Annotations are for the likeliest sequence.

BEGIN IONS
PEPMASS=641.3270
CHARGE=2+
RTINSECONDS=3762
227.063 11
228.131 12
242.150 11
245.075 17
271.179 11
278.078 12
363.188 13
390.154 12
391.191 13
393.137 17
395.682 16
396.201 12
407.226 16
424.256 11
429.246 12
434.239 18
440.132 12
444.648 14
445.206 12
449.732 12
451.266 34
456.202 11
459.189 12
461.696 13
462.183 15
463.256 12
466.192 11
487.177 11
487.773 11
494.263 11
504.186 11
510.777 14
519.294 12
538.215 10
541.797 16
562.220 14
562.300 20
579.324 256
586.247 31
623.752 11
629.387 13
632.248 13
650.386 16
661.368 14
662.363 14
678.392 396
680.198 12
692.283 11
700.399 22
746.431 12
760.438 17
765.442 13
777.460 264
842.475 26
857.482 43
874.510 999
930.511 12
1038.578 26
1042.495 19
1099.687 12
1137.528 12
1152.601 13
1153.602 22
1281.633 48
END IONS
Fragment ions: 874.51 y7, 678.39 y5, 777.46 y6, 579.32 y4, 857.48 y7-NH3, 451.27 y3, 586.25 b5-H2O, 700.40 internal-PVVQYL, 562.30 y4-NH3, 434.24 y3-NH3, 760.44 y6-NH3, 245.08 b2, 661.37 y5-NH3, 510.78 y8-NH3++, 1152.60 y9, 519.29 y8++, 429.25 y7-NH3++, 227.06 b2-H2O, 271.18 y2-NH3, 487.18 b4-H2O, 424.26 internal-PVVQ
Assignment: EDYPVVQYLR
Probability: 0.99
Also possible: none
Modifications: none; Chemical formula: C59H88N14O18; Precursor mass error: -0.5 ppm

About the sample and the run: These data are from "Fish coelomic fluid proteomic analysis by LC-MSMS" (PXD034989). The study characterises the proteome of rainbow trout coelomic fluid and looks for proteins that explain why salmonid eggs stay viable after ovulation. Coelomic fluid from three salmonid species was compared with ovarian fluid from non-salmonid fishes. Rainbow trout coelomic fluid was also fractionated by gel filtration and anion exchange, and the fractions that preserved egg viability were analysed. Protease for the digest: trypsin. MS/MS acquired on timsTOF Pro.